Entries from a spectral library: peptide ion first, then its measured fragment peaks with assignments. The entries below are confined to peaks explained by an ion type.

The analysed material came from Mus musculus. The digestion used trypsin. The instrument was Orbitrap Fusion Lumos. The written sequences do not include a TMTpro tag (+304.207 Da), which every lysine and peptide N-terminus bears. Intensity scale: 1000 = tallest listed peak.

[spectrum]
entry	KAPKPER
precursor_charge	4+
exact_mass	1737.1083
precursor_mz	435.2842
# ProductMz	Height	Ion
112.087	75	R-NH3 immonium
158.092	142	y1-NH3
175.119	1000	y1
305.214	334	whole tag
384.187	147	y3-NH3
401.214	161	y3
737.515	115	b1
808.553	127	b2
930.565	100	y5
1001.602	117	y6
1337.906	190	b4
Probability: 98%

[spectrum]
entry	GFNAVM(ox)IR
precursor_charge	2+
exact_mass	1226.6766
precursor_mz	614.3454
# ProductMz	Height	Ion
158.091	96	y1-NH3
175.118	581	y1
271.176	184	y2-NH3
288.202	186	y2
362.235	139	b1
509.303	109	b2
595.350	124	a3
623.344	308	b3
666.386	108	a4
694.382	1000	b4
765.454	793	a5
793.449	738	b5
876.485	314	b6-CH4SO
940.484	179	b6
Probability: 99%

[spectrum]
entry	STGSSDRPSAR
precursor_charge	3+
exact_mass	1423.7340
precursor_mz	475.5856
# ProductMz	Height	Ion
112.087	86	R-NH3 immonium
145.060	54	internal GS
157.108	42	y1-H2O
175.119	523	y1
215.624	50	y4++
246.156	66	y2
305.214	64	whole tag
333.188	75	y3
392.246	131	b1
412.230	77	y4-H2O
430.240	1000	y4
493.294	94	b2
550.315	269	b3
569.315	296	y5-NH3
586.341	822	y5
609.352	37	a4
619.335	53	b4-H2O
637.346	121	b4
684.342	163	y6-NH3
724.378	42	b5
771.373	193	y7-NH3
839.403	161	b6
858.404	146	y8-NH3
875.432	43	y8
915.426	260	y9-NH3
932.452	99	y9
967.510	39	a7
995.507	90	b7
1016.473	283	y10-NH3
1033.501	110	y10
1233.593	51	b10-NH3
Probability: 99%

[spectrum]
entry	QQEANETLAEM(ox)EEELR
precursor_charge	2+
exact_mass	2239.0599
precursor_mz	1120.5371
# ProductMz	Height	Ion
158.092	88	y1-NH3
175.118	475	y1
271.176	70	y2-NH3
288.202	603	y2
305.214	301	whole tag
405.277	256	a1
417.244	215	y3
433.272	1000	b1
533.335	112	a2
546.287	350	y4
561.329	374	b2
657.319	65	y5-H2O
662.378	176	a3
675.330	252	y5
690.373	649	b3
758.365	546	y6-CH4SO
761.409	361	b4
822.364	75	y6
875.452	288	b5
887.408	228	y7-CH4SO
958.443	300	y8-CH4SO
976.498	94	a6
1004.491	319	b6
1071.529	229	y9-CH4SO
1087.534	148	b7-H2O
1105.538	309	b7
1172.576	432	y10-CH4SO
1190.626	81	a8
1218.620	188	b8
1289.662	312	b9
1301.622	174	y11-CH4SO
1401.673	65	b10-NH3
1415.664	222	y12-CH4SO
1418.699	160	b10
1486.699	516	y13-CH4SO
1615.739	187	y14-CH4SO
1743.793	266	y15-CH4SO
Probability: 99%